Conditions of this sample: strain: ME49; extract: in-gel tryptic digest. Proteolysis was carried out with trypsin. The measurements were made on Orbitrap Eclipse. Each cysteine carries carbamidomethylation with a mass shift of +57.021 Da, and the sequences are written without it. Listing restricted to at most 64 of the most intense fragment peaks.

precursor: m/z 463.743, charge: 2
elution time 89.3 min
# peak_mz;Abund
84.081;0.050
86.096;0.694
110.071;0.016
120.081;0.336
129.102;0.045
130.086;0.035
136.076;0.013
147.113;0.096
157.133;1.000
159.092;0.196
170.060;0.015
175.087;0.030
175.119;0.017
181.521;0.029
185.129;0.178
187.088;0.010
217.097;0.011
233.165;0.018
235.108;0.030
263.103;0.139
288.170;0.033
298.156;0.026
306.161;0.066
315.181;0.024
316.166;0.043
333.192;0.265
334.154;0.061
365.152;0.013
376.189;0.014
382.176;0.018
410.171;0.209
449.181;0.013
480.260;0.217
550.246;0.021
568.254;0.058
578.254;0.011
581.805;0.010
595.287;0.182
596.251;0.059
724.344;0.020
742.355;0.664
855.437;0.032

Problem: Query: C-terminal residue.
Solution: Lysine, i.e. K.

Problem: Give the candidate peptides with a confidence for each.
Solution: AIFDFWK (0.99)

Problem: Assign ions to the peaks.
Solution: [(84.08, "imm(K-NH3)"), (86.10, "imm(L/I)"), (120.08, "imm(F)"), (129.10, "y1-H2O"), (130.09, "y1-NH3"), (147.11, "y1"), (157.13, "a2"), (159.09, "imm(W)"), (185.13, "b2"), (235.11, "FD-CO internal"), (263.10, "FD internal"), (306.16, "FW-CO internal"), (315.18, "y2-H2O"), (316.17, "y2-NH3"), (333.19, "y2"), (334.15, "FW internal"), (376.19, "IFD internal"), (410.17, "FDF internal"), (449.18, "DFW internal"), (480.26, "y3"), (595.29, "y4"), (596.25, "FDFW internal"), (724.34, "y5-H2O"), (742.36, "y5"), (855.44, "y6")]

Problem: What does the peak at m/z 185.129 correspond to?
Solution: m/z 185.129 corresponds to b2, i.e. the first 2 residues (AI), charge 1+.

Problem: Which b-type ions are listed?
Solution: b2.

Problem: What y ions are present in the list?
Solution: y1, y2, y3, y4, y5 and y6.

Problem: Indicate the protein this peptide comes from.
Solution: MIF4G-like type 2 domain-containing protein (TGME49_249610, S8G0Q1), residues 993 to 999.